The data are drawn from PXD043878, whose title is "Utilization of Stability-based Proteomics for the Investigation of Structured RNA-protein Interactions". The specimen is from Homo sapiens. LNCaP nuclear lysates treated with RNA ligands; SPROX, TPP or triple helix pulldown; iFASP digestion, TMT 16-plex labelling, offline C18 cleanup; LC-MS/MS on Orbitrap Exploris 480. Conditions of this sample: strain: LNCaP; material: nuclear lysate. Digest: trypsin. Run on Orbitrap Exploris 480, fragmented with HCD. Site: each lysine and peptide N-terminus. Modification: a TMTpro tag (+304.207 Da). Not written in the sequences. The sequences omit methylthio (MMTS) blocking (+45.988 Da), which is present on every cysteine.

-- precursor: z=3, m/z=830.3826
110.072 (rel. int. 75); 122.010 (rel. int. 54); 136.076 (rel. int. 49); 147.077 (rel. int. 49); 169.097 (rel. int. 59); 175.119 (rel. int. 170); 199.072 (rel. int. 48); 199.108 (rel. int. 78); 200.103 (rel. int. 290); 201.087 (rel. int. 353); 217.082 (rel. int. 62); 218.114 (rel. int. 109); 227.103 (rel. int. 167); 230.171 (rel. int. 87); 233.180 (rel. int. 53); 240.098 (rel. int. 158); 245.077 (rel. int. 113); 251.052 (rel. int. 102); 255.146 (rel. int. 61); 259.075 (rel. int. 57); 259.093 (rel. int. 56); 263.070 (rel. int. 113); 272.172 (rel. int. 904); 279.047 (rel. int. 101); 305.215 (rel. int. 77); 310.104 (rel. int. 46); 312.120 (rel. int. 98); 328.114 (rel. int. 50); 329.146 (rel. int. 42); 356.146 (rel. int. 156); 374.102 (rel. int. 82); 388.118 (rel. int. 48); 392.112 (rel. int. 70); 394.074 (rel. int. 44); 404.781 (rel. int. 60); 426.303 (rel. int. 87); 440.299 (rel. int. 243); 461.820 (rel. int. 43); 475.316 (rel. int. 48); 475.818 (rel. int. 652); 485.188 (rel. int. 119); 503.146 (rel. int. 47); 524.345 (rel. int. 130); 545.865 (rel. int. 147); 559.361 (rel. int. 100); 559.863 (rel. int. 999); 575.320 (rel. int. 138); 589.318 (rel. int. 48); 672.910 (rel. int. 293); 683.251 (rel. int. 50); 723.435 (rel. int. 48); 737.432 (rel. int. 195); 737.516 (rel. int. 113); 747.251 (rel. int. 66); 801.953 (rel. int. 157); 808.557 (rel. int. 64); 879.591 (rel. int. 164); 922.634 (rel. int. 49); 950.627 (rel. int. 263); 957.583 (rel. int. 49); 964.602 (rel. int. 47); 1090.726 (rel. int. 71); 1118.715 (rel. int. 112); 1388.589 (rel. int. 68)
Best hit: KAAAPAPEEEM(ox)DECEQA
Reliability: firm
PTMs: oxidation on M11
Formula: C90[13C]14H167N21[15N]4O38S3
Cleavages seen: 10 of 16
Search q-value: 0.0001
Neutral mass: 2488.126 Da
Peptide ends: one end was not made by the enzyme
Stretches of unproven order: P7-E8, M11-E15, Q16-A17
Fragment matches: {"169.097": "internal-AP", "199.108": "internal-PE-CO", "200.103": "y2-H2O", "201.087": "y2-NH3", "217.082": "internal-DE-CO", "218.114": "y2", "227.103": "internal-PE", "245.077": "internal-DE", "251.052": "internal-EC-CO", "259.093": "internal-EE", "263.070": "internal-M(ox)D", "279.047": "internal-EC", "305.215": "tag ion", "329.146": "y3-H2O", "356.146": "internal-PEE", "374.102": "internal-EM(ox)D-H2O", "392.112": "internal-EM(ox)D", "394.074": "internal-DEC", "404.781": "b2^2", "440.299": "b3^2", "475.818": "b4^2", "485.188": "internal-PEEE", "524.345": "b5^2", "559.863": "b6^2", "672.910": "b8^2", "737.432": "b9^2", "737.516": "b1", "747.251": "internal-PEEEM(ox)D", "801.953": "b10^2", "808.557": "b2", "879.591": "b3", "922.634": "a4", "950.627": "b4", "1090.726": "a6", "1118.715": "b6"}